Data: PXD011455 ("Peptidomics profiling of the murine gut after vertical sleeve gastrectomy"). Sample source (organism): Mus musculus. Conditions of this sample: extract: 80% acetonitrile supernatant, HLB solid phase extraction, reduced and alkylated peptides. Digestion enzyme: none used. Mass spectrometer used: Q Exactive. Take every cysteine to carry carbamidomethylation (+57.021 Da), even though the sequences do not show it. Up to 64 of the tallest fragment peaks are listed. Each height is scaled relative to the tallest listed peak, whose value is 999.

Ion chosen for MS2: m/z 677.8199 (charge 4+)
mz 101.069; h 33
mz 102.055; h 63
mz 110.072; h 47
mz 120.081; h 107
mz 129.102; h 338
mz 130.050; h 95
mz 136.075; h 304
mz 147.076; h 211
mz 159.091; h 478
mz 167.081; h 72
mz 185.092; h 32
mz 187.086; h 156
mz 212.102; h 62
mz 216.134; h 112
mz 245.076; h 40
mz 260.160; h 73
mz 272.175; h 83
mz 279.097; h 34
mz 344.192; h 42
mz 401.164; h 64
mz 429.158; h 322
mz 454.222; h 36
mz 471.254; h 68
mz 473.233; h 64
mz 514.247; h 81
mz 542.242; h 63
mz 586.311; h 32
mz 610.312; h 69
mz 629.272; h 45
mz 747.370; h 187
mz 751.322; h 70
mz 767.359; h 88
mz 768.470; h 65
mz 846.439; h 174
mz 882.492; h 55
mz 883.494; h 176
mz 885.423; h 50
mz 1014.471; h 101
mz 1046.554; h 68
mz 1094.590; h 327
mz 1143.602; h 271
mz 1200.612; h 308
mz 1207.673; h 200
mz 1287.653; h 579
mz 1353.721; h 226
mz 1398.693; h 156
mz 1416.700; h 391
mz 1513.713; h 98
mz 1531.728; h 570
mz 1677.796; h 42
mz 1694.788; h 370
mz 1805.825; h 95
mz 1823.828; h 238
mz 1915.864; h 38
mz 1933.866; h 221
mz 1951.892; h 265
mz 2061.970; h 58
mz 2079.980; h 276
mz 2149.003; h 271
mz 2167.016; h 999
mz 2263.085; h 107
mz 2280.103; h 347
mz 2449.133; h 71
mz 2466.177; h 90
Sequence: (-17.03)-QMWISKQEYDESGPSIVHRKCF
Probability correct: 99%
Monoisotopic mass: 2707.2523 Da
Error: -0.7 ppm
Share of listed intensity explained: 75%
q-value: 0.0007
Order taken from the database: Q1-M2, S12-G13, S15-I16, R19-F22
Peaks accounted for:
  2167.02 y18
  1287.65 y11
  1531.73 y13
  159.09 immonium W
  1416.70 y12
  1694.79 y14
  2280.10 y19
  429.16 b3
  136.08 immonium Y
  2079.98 y17
  1143.60 y9
  2149.00 y18-H2O
  1951.89 y16
  1823.83 y15
  1933.87 y16-H2O
  747.37 y5
  846.44 y6
  1398.69 y12-H2O
  216.13 int(SK)
  120.08 immonium F
  2263.09 y19-NH3
  1014.47 b8
  1513.71 y13-H2O
  1805.83 y15-H2O
  2466.18 y20
  514.25 a4
  167.08 int(PS-H2O)
  2449.13 y20-NH3
  610.31 y4
  1046.55 y8
  473.23 int(SKQE)
  401.16 a3
  542.24 b4
  102.06 immonium E
  2061.97 y17-H2O
  885.42 b7
  110.07 immonium H
  629.27 b5
  344.19 int(SKQ)
  245.08 int(DE)
  279.10 int(YD)
  101.07 immonium Q
  185.09 int(PS)